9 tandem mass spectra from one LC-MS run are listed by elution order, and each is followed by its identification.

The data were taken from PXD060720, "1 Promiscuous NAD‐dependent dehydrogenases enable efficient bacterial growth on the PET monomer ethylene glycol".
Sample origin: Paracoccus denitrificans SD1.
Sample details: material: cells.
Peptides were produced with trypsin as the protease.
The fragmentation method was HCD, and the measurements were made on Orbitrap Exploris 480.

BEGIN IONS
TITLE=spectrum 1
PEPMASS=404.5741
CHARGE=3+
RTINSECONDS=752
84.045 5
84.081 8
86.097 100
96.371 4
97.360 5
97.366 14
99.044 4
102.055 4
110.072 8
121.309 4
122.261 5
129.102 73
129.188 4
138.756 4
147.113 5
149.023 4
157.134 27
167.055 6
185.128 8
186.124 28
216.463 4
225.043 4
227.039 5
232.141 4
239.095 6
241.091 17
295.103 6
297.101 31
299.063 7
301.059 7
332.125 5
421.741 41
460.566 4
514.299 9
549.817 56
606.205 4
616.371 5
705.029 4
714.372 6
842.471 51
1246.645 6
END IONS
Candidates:
- LAGKPEAEIRK | very strong, 99%
Molecular formula: C53H94N16O16; Theoretical neutral mass: 1210.7034 Da; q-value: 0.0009; Precursor neutral mass: 1210.700 Da; Order not fixed by the main ion series: G3-K4, P5-E6, A7-R10
Peak identities: E-18 immonium = 84.05, K-17 immonium = 84.08, L/I immonium = 86.10, E immonium = 102.06, y1-18 = 129.10, y1 = 147.11, a2 = 157.13, b2 = 185.13, internal GK = 186.12, y7^2 = 421.74, y9^2 = 514.30, y10^2 = 549.82, y5 = 616.37, y7 = 842.47

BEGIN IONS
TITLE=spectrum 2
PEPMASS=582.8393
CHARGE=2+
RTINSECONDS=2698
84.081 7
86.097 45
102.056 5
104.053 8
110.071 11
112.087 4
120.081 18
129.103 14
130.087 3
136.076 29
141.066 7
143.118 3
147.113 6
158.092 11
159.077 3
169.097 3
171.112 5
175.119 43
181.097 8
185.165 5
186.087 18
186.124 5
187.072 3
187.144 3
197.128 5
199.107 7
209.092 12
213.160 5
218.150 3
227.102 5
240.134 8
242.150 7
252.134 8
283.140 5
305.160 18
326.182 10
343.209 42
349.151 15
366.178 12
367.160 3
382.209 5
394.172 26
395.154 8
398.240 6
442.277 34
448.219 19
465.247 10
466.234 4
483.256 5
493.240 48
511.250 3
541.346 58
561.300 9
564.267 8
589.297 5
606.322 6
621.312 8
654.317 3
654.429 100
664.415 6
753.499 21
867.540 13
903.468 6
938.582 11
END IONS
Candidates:
- EPANVLVVPAR | very strong, 99%
Molecular formula: C52H89N15O15; Theoretical neutral mass: 1163.6663 Da; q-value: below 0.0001; Precursor neutral mass: 1163.664 Da; Order not fixed by the main ion series: E1-P2, P9-A10
Peak identities: L/I immonium = 86.10, a1 = 102.06, R-17 immonium = 112.09, y1-17 = 158.09, internal PA = 169.10, y1 = 175.12, internal VL-28 = 185.17, internal AN = 186.09, internal VP = 197.13, a2 = 199.11, b2-18 = 209.09, internal VL = 213.16, b2 = 227.10, internal PAN = 283.14, y3-17 = 326.18, y3 = 343.21, internal PANV = 382.21, b4-18 = 394.17, b4-17 = 395.15, internal ANVL = 398.24, y4 = 442.28, a5 = 483.26, b5-18 = 493.24, b5 = 511.25, y5 = 541.35, b6-18 = 606.32, y6 = 654.43, y7 = 753.50, y8 = 867.54, y9 = 938.58

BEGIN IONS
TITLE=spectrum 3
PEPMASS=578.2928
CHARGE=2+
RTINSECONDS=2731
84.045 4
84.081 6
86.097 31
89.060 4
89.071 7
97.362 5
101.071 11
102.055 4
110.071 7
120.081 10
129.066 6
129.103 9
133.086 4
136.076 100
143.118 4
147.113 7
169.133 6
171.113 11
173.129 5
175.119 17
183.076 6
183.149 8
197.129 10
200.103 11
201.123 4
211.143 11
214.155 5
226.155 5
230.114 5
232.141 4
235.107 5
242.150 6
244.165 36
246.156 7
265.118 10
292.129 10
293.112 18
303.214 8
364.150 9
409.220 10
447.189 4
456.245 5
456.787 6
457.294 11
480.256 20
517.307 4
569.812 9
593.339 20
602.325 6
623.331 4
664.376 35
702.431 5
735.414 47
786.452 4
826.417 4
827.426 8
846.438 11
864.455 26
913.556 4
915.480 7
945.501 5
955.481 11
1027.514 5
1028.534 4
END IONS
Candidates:
- GAYEAALAYAR | very strong, 99%
Molecular formula: C52H78N14O16; Theoretical neutral mass: 1154.5720 Da; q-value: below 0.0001; Precursor neutral mass: 1154.571 Da; Order not fixed by the main ion series: G1-A2
Peak identities: E-18 immonium = 84.05, L/I immonium = 86.10, a2 = 101.07, E immonium = 102.06, b2 = 129.07, Y immonium = 136.08, y1 = 175.12, internal AY = 235.11, y2 = 246.16, internal YE-28 = 265.12, b3 = 292.13, internal YE = 293.11, internal AYE = 364.15, y3 = 409.22, y4 = 480.26, y5 = 593.34, y6 = 664.38, y7 = 735.41, y8 = 864.46, y9 = 1027.51

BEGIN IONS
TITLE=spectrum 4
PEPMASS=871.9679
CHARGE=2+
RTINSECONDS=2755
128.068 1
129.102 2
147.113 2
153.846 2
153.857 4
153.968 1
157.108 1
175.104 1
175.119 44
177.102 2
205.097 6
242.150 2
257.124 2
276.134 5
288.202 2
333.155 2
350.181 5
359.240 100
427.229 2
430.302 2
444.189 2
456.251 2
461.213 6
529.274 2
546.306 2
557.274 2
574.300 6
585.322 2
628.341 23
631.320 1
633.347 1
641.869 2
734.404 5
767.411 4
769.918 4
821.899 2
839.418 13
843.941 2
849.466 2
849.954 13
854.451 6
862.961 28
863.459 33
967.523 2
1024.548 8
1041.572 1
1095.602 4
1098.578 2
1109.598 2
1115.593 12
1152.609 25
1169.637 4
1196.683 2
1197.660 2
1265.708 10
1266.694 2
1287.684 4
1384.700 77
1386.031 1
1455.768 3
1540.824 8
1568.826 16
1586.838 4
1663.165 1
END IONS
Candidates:
- GFAGQIGAGTVRPGDAIR | very strong, 99%
Molecular formula: C75H123N25O23; Theoretical neutral mass: 1741.9224 Da; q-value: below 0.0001; Precursor neutral mass: 1741.921 Da; Order not fixed by the main ion series: G1-F2, G9-R12, P13-D15
Peak identities: y1-18 = 157.11, y1 = 175.12, a2 = 177.10, b2 = 205.10, internal QI = 242.15, internal AGQ = 257.12, b3 = 276.13, y2 = 288.20, b4 = 333.16, y3 = 359.24, b5-17 = 444.19, y4-18 = 456.25, b5 = 461.21, a6 = 546.31, b6-17 = 557.27, b6 = 574.30, y12^2 = 585.32, y6 = 628.34, b7 = 631.32, y13-17^2 = 633.35, y13^2 = 641.87, y15^2 = 734.40, y7-17 = 767.41, y16^2 = 769.92, precursor-18^2 = 862.96, precursor-17^2 = 863.46, y9-17 = 967.52, y10-17 = 1024.55, y10 = 1041.57, b12-17 = 1098.58, b12 = 1115.59, y12-17 = 1152.61, y12 = 1169.64, b15 = 1384.70, a17 = 1540.82, b17 = 1568.83

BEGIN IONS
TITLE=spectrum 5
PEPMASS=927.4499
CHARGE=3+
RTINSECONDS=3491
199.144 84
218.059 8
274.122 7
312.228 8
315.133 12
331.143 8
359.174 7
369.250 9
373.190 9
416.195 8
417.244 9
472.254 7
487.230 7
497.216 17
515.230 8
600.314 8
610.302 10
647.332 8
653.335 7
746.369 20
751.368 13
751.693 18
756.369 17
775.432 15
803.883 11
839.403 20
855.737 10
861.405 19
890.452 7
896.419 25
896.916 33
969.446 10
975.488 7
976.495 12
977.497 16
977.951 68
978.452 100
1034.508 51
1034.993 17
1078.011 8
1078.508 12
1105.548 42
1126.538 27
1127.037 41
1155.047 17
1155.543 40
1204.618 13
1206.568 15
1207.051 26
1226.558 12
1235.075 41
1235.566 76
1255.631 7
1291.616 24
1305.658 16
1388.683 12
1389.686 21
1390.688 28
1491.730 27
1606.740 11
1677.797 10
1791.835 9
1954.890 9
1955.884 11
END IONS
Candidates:
- VVIGCGPSIYNADGETVAGSDKTELER | strong, 90%
Precursor neutral mass: 2779.328 Da
Peak identities: b2 = 199.14, internal GCG = 218.06, internal IGC = 274.12, b3 = 312.23, internal IGCG = 331.14, b4 = 369.25, internal VIGC = 373.19, y3 = 417.24, b5 = 472.25, y5 = 647.33, y12^2 = 653.34, y14^2 = 746.37, y6 = 775.43, y15^2 = 803.88, y16^2 = 839.40, y25^3 = 861.41, y7 = 890.45, y17^2 = 896.42, y17^2+i = 896.92, y18-17^2 = 969.45, y8 = 977.50, y18^2 = 977.95, y18^2+i = 978.45, y9 = 1034.51, y20^2 = 1078.01, y20^2+i = 1078.51, y10 = 1105.55, y21^2 = 1126.54, y21^2+i = 1127.04, y22^2 = 1155.05, y22^2+i = 1155.54, y11 = 1204.62, y23^2 = 1206.57, y24-17^2 = 1226.56, y24^2 = 1235.08, y24^2+i = 1235.57, y25^2 = 1291.62, y12 = 1305.66, y14 = 1491.73, y15 = 1606.74, y16 = 1677.80, y17 = 1791.84, y18 = 1954.89, y18+i = 1955.88

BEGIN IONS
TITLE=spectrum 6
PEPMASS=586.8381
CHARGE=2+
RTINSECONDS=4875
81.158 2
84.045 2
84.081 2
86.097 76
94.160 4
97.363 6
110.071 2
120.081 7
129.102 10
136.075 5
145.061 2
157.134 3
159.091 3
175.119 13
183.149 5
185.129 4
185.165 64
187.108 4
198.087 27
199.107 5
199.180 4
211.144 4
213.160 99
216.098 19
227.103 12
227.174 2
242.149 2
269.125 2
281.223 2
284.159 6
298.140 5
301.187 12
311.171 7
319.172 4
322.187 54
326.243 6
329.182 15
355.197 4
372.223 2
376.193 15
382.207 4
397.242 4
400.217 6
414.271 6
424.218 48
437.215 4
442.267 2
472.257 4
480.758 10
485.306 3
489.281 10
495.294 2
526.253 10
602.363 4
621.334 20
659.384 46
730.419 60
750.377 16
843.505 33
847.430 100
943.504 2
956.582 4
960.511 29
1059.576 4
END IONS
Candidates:
- IVLPEALDFR | very strong, 99%
Molecular formula: C55H89N13O15; Theoretical neutral mass: 1171.6601 Da; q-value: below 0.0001; Precursor neutral mass: 1171.662 Da; Order not fixed by the main ion series: A6-L7
Peak identities: E-18 immonium = 84.05, L/I immonium = 86.10, F immonium = 120.08, internal AL-28 = 157.13, y1 = 175.12, internal LP-28 = 183.15, internal AL = 185.13, a2 = 185.17, internal PE-28 = 199.11, internal LP = 211.14, b2 = 213.16, internal PE = 227.10, internal PEA = 298.14, y5^2 = 311.17, y2 = 322.19, b3 = 326.24, y7^2 = 424.22, y3 = 437.22, y8^2 = 480.76, internal PEALD = 526.25, y5 = 621.33, y6 = 750.38, y7 = 847.43, y8 = 960.51, y9 = 1059.58
Probably mixed in: GSALLAGLLGGSR [z=2] - b2 = 145.06, b3 = 216.10, y3 = 319.17, b4 = 329.18, y4 = 376.19, b5 = 442.27, y5 = 489.28, y6 = 602.36, y7 = 659.38, y8 = 730.42, y9 = 843.51, y10 = 956.58

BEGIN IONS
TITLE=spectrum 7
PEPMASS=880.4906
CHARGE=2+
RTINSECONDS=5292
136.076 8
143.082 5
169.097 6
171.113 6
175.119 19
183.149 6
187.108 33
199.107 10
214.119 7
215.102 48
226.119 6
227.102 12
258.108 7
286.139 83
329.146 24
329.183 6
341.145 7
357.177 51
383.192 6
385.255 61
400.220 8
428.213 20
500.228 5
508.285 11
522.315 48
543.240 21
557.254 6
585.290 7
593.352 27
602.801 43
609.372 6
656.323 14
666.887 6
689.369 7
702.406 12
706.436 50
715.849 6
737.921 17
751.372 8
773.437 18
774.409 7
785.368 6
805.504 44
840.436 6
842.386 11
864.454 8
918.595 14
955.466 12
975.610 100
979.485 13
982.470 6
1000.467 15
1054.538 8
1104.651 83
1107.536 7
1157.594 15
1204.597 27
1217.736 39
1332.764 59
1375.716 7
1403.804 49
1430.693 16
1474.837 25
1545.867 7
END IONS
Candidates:
- DVAAADLEGLVLAHPLR | very strong, 99%
Molecular formula: C78H130N22O24; Theoretical neutral mass: 1758.9628 Da; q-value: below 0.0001; Precursor neutral mass: 1758.967 Da; Order not fixed by the main ion series: D1-V2, P15-L16
Peak identities: internal AA = 143.08, internal VA = 171.11, y1 = 175.12, a2 = 187.11, internal AAA = 214.12, b2 = 215.10, internal AAD = 258.11, b3 = 286.14, internal AAAD = 329.15, a4 = 329.18, b4 = 357.18, y3 = 385.26, a5 = 400.22, b5 = 428.21, y4 = 522.32, b6 = 543.24, y5 = 593.35, y11^2 = 609.37, b7 = 656.32, y12^2 = 666.89, y13^2 = 702.41, y6 = 706.44, y14^2 = 737.92, y15^2 = 773.44, b8 = 785.37, y7 = 805.50, b9 = 842.39, y8 = 918.60, b10 = 955.47, y9 = 975.61, b11 = 1054.54, y10 = 1104.65, y11 = 1217.74, y12 = 1332.76, b14 = 1375.72, y13 = 1403.80, y14 = 1474.84, y15 = 1545.87
Probably mixed in: FGPDGGLVDAAPLPEPQDIQDGYLR [z=3] - y4 = 508.29, y6 = 751.37, y7 = 864.45, y8 = 979.49, b11 = 1000.47, y9 = 1107.54, y10 = 1204.60, y12 = 1430.69

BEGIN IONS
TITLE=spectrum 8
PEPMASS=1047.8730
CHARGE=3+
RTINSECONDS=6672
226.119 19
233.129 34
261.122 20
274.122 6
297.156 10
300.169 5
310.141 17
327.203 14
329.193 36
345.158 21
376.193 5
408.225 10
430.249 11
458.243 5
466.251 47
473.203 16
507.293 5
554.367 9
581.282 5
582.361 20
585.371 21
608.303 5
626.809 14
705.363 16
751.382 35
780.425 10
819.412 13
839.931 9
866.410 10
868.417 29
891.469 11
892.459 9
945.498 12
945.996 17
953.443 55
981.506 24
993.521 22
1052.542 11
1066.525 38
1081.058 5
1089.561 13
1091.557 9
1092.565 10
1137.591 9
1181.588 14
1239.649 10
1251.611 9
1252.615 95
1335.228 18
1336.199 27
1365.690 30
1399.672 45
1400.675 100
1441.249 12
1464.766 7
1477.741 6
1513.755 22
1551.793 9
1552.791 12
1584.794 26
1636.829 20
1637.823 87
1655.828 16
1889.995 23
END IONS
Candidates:
- YPPDPQAVLAEAPAGLSVLWLSDGLDHPGR | very strong, 99%
Molecular formula: C143H217N37O43; Theoretical neutral mass: 3140.5931 Da; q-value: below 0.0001; Precursor neutral mass: 3140.597 Da; Order not fixed by the main ion series: P3-D4, P5-V8, P13-G15, G24-L25, P28-R30
Peak identities: internal PQ = 226.12, a2 = 233.13, b2 = 261.12, internal PQA = 297.16, internal LW = 300.17, internal PPD = 310.14, y3 = 329.19, y7^2 = 376.19, y4 = 466.25, b4 = 473.20, y5 = 581.28, internal PDPQAV = 608.30, y11^2 = 626.81, y7 = 751.38, y8 = 866.41, b8 = 868.42, y18^2 = 945.50, y18^2+i = 946.00, y9 = 953.44, b9 = 981.51, y29^3 = 993.52, b10 = 1052.54, y10 = 1066.53, y21^2 = 1081.06, y22^2 = 1137.59, b11 = 1181.59, b12 = 1252.62, y26^2 = 1335.23, y12 = 1365.69, y28^2 = 1441.25, y13 = 1464.77, b15 = 1477.74, y14 = 1551.79, y14+i = 1552.79, b19 = 1890.00

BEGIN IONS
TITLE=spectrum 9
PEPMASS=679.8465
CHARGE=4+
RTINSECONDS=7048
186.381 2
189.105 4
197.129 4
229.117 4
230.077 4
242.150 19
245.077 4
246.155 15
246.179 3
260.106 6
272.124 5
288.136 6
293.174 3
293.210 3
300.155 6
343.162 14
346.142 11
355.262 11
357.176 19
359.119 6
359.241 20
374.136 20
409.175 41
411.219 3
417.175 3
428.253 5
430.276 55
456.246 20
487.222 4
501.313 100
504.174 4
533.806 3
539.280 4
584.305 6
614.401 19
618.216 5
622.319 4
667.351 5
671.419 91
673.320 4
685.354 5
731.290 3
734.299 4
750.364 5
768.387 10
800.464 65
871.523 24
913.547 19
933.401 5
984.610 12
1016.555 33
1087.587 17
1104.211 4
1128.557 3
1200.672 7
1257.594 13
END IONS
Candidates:
- GALDVGATTINDEMQLACIEGIAALAR | strong, 90%
Precursor neutral mass: 2715.357 Da
Peak identities: internal LD = 229.12, internal ND = 230.08, b3 = 242.15, internal DE = 245.08, y2 = 246.16, internal MQ = 260.11, internal DVG = 272.12, internal LAC = 288.14, internal ALD = 300.16, internal IND = 343.16, internal CIE = 346.14, b4 = 357.18, internal NDE = 359.12, y3 = 359.24, a5 = 428.25, y4 = 430.28, b5 = 456.25, y5 = 501.31, internal DEMQ = 504.17, b7 = 584.31, y6 = 614.40, b8-18 = 667.35, y7 = 671.42, b8 = 685.35, b9-18 = 768.39, y8 = 800.46, y9 = 913.55, y10 = 1016.56, y11 = 1087.59, b12 = 1128.56, y12 = 1200.67, b13 = 1257.59